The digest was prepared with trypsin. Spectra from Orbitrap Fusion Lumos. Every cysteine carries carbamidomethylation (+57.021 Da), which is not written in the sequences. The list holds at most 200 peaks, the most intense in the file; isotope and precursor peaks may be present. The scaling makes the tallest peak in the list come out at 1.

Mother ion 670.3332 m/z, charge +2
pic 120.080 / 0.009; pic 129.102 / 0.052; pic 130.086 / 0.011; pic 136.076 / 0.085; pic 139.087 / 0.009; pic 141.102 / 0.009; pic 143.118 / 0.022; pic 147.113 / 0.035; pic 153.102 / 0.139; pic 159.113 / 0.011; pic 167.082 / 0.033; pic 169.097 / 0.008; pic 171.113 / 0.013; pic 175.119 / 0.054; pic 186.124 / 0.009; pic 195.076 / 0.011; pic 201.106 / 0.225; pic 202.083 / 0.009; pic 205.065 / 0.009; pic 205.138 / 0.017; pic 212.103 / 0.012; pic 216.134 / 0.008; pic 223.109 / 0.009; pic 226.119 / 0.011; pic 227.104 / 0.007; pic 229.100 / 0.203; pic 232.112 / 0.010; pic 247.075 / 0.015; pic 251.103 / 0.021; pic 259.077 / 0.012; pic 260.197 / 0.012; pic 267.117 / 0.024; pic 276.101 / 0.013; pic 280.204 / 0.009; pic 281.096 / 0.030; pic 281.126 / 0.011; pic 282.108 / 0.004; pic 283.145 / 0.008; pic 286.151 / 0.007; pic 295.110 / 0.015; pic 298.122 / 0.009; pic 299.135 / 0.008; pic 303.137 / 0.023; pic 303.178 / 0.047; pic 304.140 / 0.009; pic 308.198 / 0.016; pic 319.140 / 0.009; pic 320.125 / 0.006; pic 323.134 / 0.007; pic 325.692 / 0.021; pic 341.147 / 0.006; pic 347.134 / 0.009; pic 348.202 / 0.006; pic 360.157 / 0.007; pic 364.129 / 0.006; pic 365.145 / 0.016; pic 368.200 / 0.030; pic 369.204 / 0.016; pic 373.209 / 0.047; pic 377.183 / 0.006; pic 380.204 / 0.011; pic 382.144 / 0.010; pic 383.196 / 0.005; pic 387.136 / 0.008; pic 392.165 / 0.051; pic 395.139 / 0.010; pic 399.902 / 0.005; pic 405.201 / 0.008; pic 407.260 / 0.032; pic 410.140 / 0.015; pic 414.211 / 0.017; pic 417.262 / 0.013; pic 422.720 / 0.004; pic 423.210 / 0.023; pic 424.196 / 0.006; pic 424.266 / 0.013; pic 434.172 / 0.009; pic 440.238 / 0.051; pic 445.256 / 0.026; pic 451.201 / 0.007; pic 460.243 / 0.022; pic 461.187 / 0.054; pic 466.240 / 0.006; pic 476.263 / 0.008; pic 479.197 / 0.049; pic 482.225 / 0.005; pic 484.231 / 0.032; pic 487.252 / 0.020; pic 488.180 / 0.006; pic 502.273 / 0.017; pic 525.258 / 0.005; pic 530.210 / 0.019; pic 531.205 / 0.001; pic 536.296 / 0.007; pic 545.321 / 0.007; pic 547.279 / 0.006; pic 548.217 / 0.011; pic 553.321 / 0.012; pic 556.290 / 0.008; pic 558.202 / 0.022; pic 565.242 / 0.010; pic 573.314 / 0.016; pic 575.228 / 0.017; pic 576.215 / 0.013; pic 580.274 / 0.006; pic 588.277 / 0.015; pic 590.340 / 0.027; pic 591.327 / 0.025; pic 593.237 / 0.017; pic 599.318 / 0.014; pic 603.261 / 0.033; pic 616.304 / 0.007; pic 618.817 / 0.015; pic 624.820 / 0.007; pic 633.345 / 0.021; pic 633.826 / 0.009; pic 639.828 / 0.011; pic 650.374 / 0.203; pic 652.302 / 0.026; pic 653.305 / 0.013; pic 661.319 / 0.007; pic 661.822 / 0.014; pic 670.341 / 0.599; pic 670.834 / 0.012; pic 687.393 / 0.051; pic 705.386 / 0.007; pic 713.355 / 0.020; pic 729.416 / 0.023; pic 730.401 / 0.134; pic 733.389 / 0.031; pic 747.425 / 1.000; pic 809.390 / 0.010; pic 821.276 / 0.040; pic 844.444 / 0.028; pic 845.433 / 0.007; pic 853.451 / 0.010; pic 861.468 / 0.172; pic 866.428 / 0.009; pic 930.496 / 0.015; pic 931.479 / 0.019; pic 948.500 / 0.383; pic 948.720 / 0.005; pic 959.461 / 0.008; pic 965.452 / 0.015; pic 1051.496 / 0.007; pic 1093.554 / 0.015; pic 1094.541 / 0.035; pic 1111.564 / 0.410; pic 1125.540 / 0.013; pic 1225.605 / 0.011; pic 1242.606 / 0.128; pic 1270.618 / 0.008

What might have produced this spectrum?
PMYSNPPIHGAR
How sure: 0.99

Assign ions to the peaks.
175.12 y1 | 303.18 y3 | 440.24 y4 | 553.32 y5 | 650.37 y6 | 325.69 y6(2+) | 747.43 y7 | 861.47 y8 | 948.50 y9 | 1111.56 y10 | 556.29 y10(2+) | 1242.61 y11 | 229.10 b2 | 392.17 b3 | 479.20 b4 | 593.24 b5 | 286.15 y3-NH3 | 423.21 y4-NH3 | 536.30 y5-NH3 | 633.35 y6-NH3 | 730.40 y7-NH3 | 844.44 y8-NH3 | 422.72 y8-NH3(2+) | 930.50 y9-H2O | 931.48 y9-NH3 | 466.24 y9-NH3(2+) | 1093.55 y10-H2O | 1094.54 y10-NH3 | 547.28 y10-H2O(2+) | 461.19 b4-H2O | 575.23 b5-H2O | 576.22 b5-NH3 | 201.11 a2 | 451.20 a4 | 565.24 a5 | 661.82 precursor-NH3(2+) | 202.08 SN internal | 212.10 NP internal | 223.11 YS-CO internal | 251.10 YS internal | 267.12 MY-CO internal | 281.13 SNP-H2O internal | 295.11 MY internal | 299.14 SNP internal | 308.20 PPI internal | 347.13 YSN-H2O internal | 348.20 PIH internal | 365.15 YSN internal | 382.14 MYS internal | 445.26 PPIH internal | 476.26 PIHGA internal | 573.31 PPIHGA internal | 136.08 immonium Y

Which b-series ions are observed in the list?
b2, b3, b4 and b5.

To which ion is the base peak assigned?
Peak m/z 747.425 -> y7: the last 7 residues (PPIHGAR), charge 1+.